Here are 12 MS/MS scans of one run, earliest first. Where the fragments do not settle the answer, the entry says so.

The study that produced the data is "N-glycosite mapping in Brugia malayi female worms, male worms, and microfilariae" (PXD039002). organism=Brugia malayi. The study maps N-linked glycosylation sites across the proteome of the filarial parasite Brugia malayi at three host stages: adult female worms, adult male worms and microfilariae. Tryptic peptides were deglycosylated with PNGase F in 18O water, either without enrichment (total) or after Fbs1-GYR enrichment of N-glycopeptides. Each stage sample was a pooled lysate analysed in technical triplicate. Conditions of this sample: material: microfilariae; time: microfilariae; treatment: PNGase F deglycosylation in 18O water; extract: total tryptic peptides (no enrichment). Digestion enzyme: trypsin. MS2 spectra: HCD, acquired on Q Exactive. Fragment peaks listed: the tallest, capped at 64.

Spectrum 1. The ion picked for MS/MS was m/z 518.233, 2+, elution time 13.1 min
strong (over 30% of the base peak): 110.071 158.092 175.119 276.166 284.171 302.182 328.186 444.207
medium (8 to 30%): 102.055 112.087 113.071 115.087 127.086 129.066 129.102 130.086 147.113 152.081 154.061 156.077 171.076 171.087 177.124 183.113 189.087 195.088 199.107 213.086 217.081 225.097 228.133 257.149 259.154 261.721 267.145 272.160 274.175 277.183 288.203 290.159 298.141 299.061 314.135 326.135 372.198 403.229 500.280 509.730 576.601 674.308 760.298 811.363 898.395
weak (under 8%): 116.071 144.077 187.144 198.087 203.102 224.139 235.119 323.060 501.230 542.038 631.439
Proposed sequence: HSHPEGDTR 0.65; else other 0.35
Explained peaks:
imm. E: 102.055
imm. H: 110.071
imm. R-17: 112.087
y1-17: 158.092
y1: 175.119
b2: 225.097
y2: 276.166
b6-18(2+): 314.135
y6: 674.308
b7: 760.298
y7: 811.363
y8: 898.395

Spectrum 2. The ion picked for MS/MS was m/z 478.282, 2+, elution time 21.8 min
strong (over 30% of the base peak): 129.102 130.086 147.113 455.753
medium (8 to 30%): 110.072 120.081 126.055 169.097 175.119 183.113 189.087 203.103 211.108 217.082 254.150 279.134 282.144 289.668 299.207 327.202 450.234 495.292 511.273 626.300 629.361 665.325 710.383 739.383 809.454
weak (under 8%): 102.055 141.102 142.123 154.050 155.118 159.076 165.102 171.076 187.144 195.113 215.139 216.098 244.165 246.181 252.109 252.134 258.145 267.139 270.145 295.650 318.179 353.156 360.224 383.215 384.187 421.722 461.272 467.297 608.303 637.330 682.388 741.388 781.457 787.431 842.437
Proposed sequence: unknown

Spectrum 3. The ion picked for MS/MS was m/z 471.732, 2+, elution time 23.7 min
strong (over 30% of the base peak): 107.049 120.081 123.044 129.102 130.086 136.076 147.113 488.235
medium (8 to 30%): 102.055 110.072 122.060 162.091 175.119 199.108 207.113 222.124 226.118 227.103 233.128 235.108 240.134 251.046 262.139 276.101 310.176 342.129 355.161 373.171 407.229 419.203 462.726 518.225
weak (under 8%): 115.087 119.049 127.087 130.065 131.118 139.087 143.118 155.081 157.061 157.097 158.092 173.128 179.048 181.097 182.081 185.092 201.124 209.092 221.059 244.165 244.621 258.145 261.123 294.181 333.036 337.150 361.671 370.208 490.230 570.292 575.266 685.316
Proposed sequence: EKDYPYK 0.85; else other 0.15
Calculated monoisotopic mass: 941.4494 Da
Taxon: Brugia malayi
Order not shown by the fragments: E1-K2
Explained peaks:
a1: 102.055
y1-18: 129.102
y1-17: 130.086
imm. Y: 136.076
y1: 147.113
b2-18: 240.134
b2: 258.145
y2: 310.176
b3-18: 355.161
b3: 373.171
y3: 407.229
p-18(2+): 462.726
b4-18: 518.225
y4: 570.292
y5: 685.316

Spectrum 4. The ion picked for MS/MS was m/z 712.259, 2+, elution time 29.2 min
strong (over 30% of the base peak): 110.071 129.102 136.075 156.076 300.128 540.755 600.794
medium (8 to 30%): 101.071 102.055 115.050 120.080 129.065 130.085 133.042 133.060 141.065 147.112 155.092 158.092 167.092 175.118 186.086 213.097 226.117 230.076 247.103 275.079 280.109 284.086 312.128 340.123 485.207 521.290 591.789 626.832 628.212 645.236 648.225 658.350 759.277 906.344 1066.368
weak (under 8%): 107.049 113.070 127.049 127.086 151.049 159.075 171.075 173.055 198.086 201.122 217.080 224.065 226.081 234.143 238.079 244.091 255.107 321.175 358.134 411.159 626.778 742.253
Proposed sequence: no peptide assigned

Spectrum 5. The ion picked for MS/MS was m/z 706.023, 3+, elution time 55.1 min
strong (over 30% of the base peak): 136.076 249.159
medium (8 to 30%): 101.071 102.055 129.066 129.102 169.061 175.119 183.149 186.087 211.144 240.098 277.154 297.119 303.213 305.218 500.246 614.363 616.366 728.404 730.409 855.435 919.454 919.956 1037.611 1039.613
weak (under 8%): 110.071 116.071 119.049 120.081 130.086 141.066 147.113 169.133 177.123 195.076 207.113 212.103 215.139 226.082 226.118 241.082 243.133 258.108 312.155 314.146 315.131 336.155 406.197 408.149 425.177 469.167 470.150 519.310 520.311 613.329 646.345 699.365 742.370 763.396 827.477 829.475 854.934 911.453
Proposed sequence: no reliable match

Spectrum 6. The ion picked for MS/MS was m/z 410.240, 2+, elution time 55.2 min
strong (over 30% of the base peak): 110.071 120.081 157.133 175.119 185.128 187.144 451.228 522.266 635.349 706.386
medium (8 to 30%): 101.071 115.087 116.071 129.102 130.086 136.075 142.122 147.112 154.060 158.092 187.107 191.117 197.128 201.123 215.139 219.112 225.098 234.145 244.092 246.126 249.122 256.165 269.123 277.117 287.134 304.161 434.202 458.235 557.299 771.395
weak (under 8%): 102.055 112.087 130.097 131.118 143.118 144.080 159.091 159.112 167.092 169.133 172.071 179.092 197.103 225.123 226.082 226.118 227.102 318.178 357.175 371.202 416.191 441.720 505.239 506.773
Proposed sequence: no confident match

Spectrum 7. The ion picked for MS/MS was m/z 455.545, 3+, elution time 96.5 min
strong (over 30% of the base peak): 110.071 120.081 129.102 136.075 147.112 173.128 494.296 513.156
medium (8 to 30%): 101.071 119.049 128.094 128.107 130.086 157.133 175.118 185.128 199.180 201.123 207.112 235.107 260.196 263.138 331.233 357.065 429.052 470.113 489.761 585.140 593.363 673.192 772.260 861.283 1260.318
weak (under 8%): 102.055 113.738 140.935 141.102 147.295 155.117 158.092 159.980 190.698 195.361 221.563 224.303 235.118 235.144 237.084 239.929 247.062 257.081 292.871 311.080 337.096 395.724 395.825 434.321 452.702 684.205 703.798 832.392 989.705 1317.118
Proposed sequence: none found

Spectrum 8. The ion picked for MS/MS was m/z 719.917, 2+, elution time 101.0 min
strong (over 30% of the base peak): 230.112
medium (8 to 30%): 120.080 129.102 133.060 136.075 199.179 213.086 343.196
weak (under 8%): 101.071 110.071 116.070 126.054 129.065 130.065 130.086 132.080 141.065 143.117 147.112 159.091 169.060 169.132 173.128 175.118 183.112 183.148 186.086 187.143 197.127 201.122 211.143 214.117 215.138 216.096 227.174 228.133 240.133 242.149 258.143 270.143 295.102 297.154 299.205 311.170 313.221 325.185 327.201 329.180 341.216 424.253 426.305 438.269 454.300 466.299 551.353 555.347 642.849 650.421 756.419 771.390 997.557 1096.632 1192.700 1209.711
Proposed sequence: none found

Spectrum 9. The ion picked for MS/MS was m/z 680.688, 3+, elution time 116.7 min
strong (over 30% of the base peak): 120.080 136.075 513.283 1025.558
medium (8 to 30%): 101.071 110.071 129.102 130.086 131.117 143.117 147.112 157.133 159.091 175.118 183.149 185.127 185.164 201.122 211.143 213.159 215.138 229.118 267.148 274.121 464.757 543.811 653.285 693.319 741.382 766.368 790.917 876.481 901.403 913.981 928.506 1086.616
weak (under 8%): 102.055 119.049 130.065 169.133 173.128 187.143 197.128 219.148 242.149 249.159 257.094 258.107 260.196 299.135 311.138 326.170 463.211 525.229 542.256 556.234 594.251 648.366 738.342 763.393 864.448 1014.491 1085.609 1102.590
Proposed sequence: no reliable match

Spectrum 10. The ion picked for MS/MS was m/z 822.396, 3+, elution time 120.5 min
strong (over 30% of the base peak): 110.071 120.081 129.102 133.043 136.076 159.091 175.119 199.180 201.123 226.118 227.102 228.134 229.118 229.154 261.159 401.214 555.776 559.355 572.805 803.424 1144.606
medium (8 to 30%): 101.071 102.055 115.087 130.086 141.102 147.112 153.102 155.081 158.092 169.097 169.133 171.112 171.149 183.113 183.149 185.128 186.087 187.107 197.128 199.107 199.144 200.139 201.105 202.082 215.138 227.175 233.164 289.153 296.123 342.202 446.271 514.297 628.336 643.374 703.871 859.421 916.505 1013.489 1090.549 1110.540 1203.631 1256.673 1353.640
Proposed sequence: VVEC[+57.0215]TSDVLTGC[+57.0215]PMLEDLGITR 0.90
Calculated monoisotopic mass: 2464.1648 Da
Order not shown by the fragments: E3-C12, P13-M14, E16-D17, G19-T21
Explained peaks:
imm. E: 102.055
imm. C(cam): 133.043
y1-17: 158.092
a2: 171.149
y1: 175.119
b2: 199.144
y4: 446.271
y5: 559.355
y10(2+): 572.805
y7: 803.424
y8: 916.505
y10: 1144.606
Another precursor seems to contribute: LLDVLDNSFIIPER/2 at m/z 822.46, with b2 227.175, b3 342.202, y3 401.214, y4 514.297, y9 1090.549, y10 1203.631

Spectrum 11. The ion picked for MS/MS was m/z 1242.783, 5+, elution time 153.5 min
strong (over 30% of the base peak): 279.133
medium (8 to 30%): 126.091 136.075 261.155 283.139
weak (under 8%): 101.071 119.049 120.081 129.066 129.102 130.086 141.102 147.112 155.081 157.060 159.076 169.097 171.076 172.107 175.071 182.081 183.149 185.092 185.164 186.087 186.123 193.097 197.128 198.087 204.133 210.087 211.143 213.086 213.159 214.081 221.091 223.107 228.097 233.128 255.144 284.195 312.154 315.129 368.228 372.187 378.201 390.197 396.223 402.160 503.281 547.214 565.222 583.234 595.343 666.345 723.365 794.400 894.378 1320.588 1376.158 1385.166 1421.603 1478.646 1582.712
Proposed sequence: no peptide assigned

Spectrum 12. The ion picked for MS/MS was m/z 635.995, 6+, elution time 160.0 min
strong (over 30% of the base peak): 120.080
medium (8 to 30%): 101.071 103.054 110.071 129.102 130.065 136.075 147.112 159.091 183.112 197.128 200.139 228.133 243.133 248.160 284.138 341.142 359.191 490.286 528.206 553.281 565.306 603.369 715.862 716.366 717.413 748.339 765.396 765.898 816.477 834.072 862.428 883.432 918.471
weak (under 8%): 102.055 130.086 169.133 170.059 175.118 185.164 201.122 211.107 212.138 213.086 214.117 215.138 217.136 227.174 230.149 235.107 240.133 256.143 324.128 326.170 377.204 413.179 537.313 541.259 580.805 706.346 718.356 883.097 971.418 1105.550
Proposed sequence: none found